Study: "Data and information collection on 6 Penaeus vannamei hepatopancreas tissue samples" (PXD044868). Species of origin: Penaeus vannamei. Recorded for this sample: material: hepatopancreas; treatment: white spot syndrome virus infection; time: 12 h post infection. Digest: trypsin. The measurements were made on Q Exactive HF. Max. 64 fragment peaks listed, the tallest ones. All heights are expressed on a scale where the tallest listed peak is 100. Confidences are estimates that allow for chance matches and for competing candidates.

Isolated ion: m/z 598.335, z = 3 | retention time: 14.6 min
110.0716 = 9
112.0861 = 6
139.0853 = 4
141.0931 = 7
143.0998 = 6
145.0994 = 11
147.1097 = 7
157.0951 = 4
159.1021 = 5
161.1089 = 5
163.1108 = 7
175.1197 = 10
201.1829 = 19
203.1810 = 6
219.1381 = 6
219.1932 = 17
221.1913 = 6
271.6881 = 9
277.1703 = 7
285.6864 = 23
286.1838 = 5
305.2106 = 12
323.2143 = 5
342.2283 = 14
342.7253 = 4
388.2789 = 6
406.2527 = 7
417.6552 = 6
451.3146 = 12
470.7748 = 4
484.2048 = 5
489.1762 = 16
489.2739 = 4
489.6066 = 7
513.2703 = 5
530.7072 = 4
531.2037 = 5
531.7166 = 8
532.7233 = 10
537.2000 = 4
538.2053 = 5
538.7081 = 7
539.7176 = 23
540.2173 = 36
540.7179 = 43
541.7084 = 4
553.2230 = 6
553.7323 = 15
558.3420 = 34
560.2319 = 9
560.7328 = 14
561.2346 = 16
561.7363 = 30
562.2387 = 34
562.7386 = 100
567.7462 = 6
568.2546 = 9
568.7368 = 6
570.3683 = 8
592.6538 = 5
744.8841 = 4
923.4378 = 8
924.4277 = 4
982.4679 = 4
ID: K(itraq8)HLQEC(cam)NQK(itraq8), uncertain, 45%; or (itraq8)-KHLQEC(cam)NQK(itraq8), outside chance, 10%
Same sequence; the site is what is uncertain.
Observed mass: 1791.983 Da
Peak labels under the best match:
m/z 285.6864: b2 2+
m/z 342.2283: b3 2+
m/z 305.2106: whole tag
m/z 451.3146: y1
m/z 110.0716: H immonium
m/z 570.3683: b2
m/z 277.1703: b2-NH3 2+
m/z 406.2527: b4 2+
m/z 592.6538: precursor-NH3 3+
m/z 470.7748: b5 2+